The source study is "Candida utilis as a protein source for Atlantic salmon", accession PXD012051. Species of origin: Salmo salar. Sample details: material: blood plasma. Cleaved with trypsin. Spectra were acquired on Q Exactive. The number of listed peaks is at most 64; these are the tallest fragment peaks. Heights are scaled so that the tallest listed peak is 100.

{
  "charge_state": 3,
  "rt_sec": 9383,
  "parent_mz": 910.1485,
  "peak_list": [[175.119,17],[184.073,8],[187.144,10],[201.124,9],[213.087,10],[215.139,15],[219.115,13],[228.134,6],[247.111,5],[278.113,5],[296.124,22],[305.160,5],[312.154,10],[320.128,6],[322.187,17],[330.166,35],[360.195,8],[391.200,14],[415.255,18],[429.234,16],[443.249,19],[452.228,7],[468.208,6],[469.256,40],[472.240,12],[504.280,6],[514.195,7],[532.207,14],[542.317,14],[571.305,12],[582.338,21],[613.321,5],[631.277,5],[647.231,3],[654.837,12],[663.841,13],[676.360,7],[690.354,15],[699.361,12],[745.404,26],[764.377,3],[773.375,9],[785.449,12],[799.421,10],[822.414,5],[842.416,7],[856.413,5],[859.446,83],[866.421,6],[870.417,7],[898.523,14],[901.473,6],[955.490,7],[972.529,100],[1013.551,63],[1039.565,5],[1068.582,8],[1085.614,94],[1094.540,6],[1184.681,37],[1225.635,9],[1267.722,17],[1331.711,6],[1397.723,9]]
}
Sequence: ITDIVKDLDPDTAM[+15.9949]VLINYIFFR
Confidence: near certain
Formula: C126H198N28O37S
Monoisotopic mass: 2727.4193 Da
Precursor error: +1.6 ppm
Matched intensity: 85%
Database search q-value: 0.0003
Source protein: Alpha-1-antitrypsin homolog (LOC106608112, A0A1S3SAE4)
Species: Salmo salar
Neutral mass: 2727.424 Da
Stretches of unproven order: I1-T2, K6-L8, P10-D11
Fragment annotation:
y1	175.119
y2	322.187
y3	469.256
y4	582.338
y5	745.404
y6	859.446
y7	972.529
y8	1085.614
y9	1184.681
y10	1331.711
b2	215.139
b3	330.166
b4	443.249
b5	542.317
b8	898.523
b9	1013.551
b11	1225.635
b11(2+)	613.321
b12(2+)	663.841
b13	1397.723
b13(2+)	699.361
b15(2+)	822.414
y2-NH3	305.160
y3-NH3	452.228
y6-NH3	842.416
y8-NH3	1068.582
y10-CH4SO	1267.722
b3-H2O	312.154
b12-H2O(2+)	654.837
b13-H2O(2+)	690.354
a2	187.144
a4	415.255
int. DP	213.087
int. M[+15.9949]V-CO	219.115
int. IN	228.134
int. M[+15.9949]V	247.111
int. NY	278.113
int. TAM[+15.9949]	320.128
int. M[+15.9949]VL	360.195
int. INY	391.200
int. TDIV	429.234
int. KDLD	472.240
int. LINY	504.280
int. PDTAM[+15.9949]	532.207
int. PDTAM[+15.9949]V	631.277